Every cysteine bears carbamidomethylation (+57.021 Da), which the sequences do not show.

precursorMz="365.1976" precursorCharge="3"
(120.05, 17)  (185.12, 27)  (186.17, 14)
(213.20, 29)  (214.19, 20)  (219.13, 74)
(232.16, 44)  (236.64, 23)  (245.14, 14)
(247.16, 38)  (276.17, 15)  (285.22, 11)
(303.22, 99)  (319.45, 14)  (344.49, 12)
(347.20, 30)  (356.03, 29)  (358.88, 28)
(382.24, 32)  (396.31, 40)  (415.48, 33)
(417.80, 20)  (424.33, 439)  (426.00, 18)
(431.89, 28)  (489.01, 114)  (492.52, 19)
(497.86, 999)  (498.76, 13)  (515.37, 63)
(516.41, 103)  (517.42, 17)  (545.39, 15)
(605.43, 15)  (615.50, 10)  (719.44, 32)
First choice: VFKTEWAGR
Estimated confidence: very strong, 99%
Also possible: none found
Modified residues: none | Elemental formula: C51H76N14O13 | Theoretical neutral mass: 1092.5716 Da | Bonds covered: 5 of 8 | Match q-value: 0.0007 | Protein: Polyribonucleotide nucleotidyltransferase (pnp, A6QGH3) | Position in protein: 7-15 | Protein's organism: Staphylococcus aureus | Neutral mass: 1092.571 Da | Residues the ladder does not order: T4-W6, G8-R9
Explained peaks:
(120.05, 17) [?]  (185.12, 27) [?]  (186.17, 14) [?]
(213.20, 29) [?]  (214.19, 20) [?]  (219.13, 74) [a2]
(232.16, 44) [y2]  (236.64, 23) [?]  (245.14, 14) [?]
(247.16, 38) [b2]  (276.17, 15) [?]  (285.22, 11) [?]
(303.22, 99) [y3]  (319.45, 14) [?]  (344.49, 12) [?]
(347.20, 30) [a3]  (356.03, 29) [?]  (358.88, 28) [?]
(382.24, 32) [?]  (396.31, 40) [b6(2+)]  (415.48, 33) [?]
(417.80, 20) [?]  (424.33, 439) [y7(2+)]  (426.00, 18) [?]
(431.89, 28) [b7(2+)]  (489.01, 114) [y8-18(2+)]  (492.52, 19) [?]
(497.86, 999) [y8(2+)]  (498.76, 13) [?]  (515.37, 63) [?]
(516.41, 103) [?]  (517.42, 17) [?]  (545.39, 15) [?]
(605.43, 15) [?]  (615.50, 10) [?]  (719.44, 32) [y6]

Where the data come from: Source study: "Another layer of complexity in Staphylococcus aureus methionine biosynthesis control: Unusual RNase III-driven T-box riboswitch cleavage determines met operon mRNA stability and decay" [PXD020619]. The analysed material came from Staphylococcus aureus subsp. aureus str. Newman. The sample: strain: Newman; material: cells; medium: chemically defined medium without methionine; treatment: methionine addition after methionine deprivation; dose: 10 mM methionine. The digest was prepared with trypsin. The fragment scans are low resolution (about ±0.5 m/z).